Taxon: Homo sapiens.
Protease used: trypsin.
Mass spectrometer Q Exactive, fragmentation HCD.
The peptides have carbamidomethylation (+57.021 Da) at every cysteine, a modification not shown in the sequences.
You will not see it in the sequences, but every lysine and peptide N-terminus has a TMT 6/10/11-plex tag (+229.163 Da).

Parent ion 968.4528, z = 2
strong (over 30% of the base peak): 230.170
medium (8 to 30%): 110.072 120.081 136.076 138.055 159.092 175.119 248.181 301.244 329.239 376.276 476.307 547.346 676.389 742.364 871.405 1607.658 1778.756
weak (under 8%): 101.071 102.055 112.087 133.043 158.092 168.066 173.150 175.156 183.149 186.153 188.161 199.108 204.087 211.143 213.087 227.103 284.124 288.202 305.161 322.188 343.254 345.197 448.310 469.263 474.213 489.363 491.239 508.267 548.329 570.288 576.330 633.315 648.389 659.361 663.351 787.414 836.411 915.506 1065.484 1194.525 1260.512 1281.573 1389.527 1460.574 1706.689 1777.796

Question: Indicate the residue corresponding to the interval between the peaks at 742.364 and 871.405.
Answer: The spacing of 129.041 matches glutamate (E), whose residue mass is 129.043.

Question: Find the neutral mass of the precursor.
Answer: It comes to 1934.891 Da, via (m/z − 1.00728) × 2.

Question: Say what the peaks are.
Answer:
ion	m/z
y1 +R	175.119
y2 +F	322.188
y3 +W	508.267
y5 +SF	742.364
y6 +E	871.405
y9 +CND	1260.512
y10 +E	1389.527
y11 +A	1460.574
y12 +F	1607.658
b1 +V	329.239
b2 +F	476.307
b3 +A	547.346
b4 +E	676.389
b5 +C	836.411
b7 +ND	1065.484
b8 +E	1194.525
b9 +S	1281.573
y1-NH3	158.092
y2-NH3	305.161
y3-NH3	491.239
a1	301.244
a2	448.310
a4	648.389
Imm-E	102.055
Imm-R-NH3	112.087
Imm-F	120.081
Imm-C(cam)	133.043
Imm-W	159.092
tag ion	230.170

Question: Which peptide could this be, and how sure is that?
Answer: VFAECNDESFWFR
Estimated probability: 0.99

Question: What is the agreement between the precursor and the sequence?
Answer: m/z (calc) = 968.4485; error = +4.5 ppm.